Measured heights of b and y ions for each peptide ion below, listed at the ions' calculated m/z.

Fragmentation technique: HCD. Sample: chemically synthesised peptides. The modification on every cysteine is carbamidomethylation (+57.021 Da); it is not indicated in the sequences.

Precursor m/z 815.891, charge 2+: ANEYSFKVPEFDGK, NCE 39
147.1128	19	y1
186.0873	71	b2
204.1343	68	y2
315.1299	34	b3
319.1612	34	y3
466.2296	41	y4
478.1932	2	b4
565.2253	3	b5
595.2722	11	y5
692.3250	100	y6
791.3934	16	y7
919.4883	3	y8
939.4570	5	b8

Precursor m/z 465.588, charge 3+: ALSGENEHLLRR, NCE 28
175.1190	1	y1
185.1284	6	b2
272.1605	1	b3
279.1977	1	y4 2+
331.2201	1	y2
347.7272	1	y5 2+
412.2485	1	y6 2+
444.3041	1	y3
469.2700	3	y7 2+
533.7913	1	y8 2+
557.3882	1	y4
562.3020	10	y9 2+
605.8180	100	y10 2+
662.3600	4	y11 2+
694.4471	1	y5

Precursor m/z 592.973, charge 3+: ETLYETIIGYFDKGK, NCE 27
147.1128	1	y1
166.6183	1	y3 2+
204.1343	3	y2
231.0975	7	b2
297.6659	1	y5 2+
332.2292	7	y3
344.1816	4	b3
379.1976	2	y6 2+
407.7083	9	y7 2+
447.2562	2	y4
464.2504	12	y8 2+
507.2449	5	b4
520.7924	7	y9 2+
571.3162	30	y10 2+
594.3246	8	y5
635.8375	69	y11 2+
717.3692	100	y12 2+
737.3352	2	b6
757.3879	7	y6
773.9112	32	y13 2+
814.4094	39	y7
824.4351	4	y14 2+
850.4193	1	b7
927.4935	20	y8
1040.5775	3	y9
1141.6252	3	y10
1270.6677	1	y11

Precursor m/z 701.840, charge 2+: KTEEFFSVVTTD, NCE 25
134.0448	1	y1
230.1499	1	b2
235.0925	86	y2
336.1401	53	y3
359.1925	3	b3
435.2056	17	b7 2+
435.2086	17	y4
484.7398	6	b8 2+
488.2351	5	b4
534.2740	13	b9 2+
534.2770	13	y5
584.7979	21	b10 2+
621.3090	4	y6
635.3035	12	b5
768.3774	2	y7
782.3719	18	b6
869.4039	15	b7
968.4724	68	b8
1067.5408	100	b9
1168.5885	45	b10

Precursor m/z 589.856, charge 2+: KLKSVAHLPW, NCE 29
205.0972	4	y1
242.1863	3	b2
302.1499	100	y2
370.2813	2	b3
382.7425	3	b7 2+
415.2340	6	y3
439.2845	7	b8 2+
469.2664	1	y8 2+
487.8109	5	b9 2+
525.8083	1	y9 2+
552.2929	1	y4
556.3817	2	b5
623.3300	1	y5
627.4188	2	b6
722.3984	1	y6
764.4777	8	b7
809.4304	3	y7
877.5618	55	b8
937.5254	4	y8
1050.6095	2	y9

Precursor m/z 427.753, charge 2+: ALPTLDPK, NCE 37
147.1128	17	y1
185.1284	7	b2
244.1656	100	y2
359.1925	4	y3
472.2766	2	y4
573.3243	5	y5
670.3770	8	y6

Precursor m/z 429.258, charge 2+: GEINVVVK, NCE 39
147.1128	100	y1
187.0713	65	b2
246.1812	98	y2
345.2496	61	y3
444.3181	24	y4
558.3610	50	y5
671.4450	25	y6

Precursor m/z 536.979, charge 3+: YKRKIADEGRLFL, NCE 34
132.1019	32	y1
224.6370	1	b3 2+
279.1703	16	y2
288.6844	10	b4 2+
292.1656	4	b2
345.2265	53	b5 2+
380.7451	76	b6 2+
438.2585	69	b7 2+
448.2667	8	b3
460.7455	1	y8 2+
502.7798	21	b8 2+
548.3555	4	y4
576.3616	37	b4
581.3350	4	y10 2+
605.3770	81	y5
609.3411	32	b10 2+
659.3855	43	y11 2+
665.8831	18	b11 2+
689.4457	15	b5
723.4330	65	y12 2+
734.4196	100	y6
739.4174	29	b12 2+
760.4828	8	b6
849.4465	81	y7
875.5098	9	b7
920.4836	67	y8
1033.5676	6	y9
1161.6626	2	y10

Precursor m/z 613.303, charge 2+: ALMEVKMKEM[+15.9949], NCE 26
166.0532	23	y1
185.1284	26	b2
295.0958	9	y2
316.1689	10	b3
391.2010	3	y6 2+
423.1908	10	y3
445.2115	21	b4
455.7223	10	y7 2+
521.2425	100	y8 2+
530.7801	7	b9 2+
544.2800	11	b5
554.2313	25	y4
577.7845	26	y9 2+
672.3749	1	b6
682.3262	44	y5
781.3947	40	y6
803.4154	9	b7
910.4373	37	y7
931.5104	9	b8
1041.4778	43	y8
1060.5530	12	b9

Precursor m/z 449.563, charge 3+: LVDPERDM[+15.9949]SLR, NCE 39
175.1190	100	y1
213.1598	26	b2
288.2030	20	y2
328.1867	3	b3
375.2350	21	y3
397.2029	9	y6 2+
510.2506	93	y8 2+
522.2704	5	y4
567.7640	4	y9 2+
617.2982	3	y10 2+
637.2974	5	y5